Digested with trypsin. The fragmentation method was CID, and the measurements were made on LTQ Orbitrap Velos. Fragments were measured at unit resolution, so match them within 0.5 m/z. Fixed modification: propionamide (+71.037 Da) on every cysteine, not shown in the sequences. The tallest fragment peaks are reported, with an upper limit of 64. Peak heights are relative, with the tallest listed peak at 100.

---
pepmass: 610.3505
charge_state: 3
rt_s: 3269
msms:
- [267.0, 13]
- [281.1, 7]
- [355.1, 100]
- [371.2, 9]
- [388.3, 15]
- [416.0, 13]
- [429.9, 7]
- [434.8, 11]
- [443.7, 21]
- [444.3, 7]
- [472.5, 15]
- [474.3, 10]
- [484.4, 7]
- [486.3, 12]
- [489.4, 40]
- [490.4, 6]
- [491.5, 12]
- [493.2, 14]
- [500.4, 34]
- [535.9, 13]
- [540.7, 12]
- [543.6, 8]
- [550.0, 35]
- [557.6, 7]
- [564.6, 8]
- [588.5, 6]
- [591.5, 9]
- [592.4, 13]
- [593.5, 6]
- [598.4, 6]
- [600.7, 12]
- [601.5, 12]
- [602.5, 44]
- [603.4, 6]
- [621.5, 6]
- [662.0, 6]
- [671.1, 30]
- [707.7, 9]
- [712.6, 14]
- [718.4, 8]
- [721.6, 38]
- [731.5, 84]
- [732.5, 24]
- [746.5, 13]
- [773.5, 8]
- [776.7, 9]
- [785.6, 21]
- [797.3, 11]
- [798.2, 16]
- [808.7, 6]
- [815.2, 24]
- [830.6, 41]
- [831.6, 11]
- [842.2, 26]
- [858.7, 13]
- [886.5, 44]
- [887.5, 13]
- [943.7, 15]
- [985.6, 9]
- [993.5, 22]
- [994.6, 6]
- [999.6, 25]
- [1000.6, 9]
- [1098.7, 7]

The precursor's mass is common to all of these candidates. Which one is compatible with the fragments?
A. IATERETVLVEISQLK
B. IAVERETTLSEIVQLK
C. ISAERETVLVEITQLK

It is C, ISAERETVLVEITQLK. Matched ions (b and y): 8 for A, 7 for B and 21 for C.

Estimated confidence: confident
Assignments:
y(3) 388.3
y(7)++ 416.0
b(8)-H2O++ 434.8
b(8)++ 443.7
y(8)++ 472.5
y(4) 489.4
y(4) isotope 490.4
b(9)-H2O++ 491.5
b(9)++ 500.4
b(10)++ 550.0
b(5) 557.6
y(5) 602.5
y(5) isotope 603.4
b(12)-H2O++ 662.0
b(12)++ 671.1
b(13)-H2O++ 712.6
b(13)++ 721.6
y(6) 731.5
y(6) isotope 732.5
b(14)-H2O++ 776.7
b(14)++ 785.6
y(14)++ 815.2
y(7) 830.6
y(7) isotope 831.6
b(15)++ 842.2
y(15)++ 858.7
b(8) 886.5
b(8) isotope 887.5
y(8) 943.7
b(9) 999.6
b(9) isotope 1000.6
b(10) 1098.7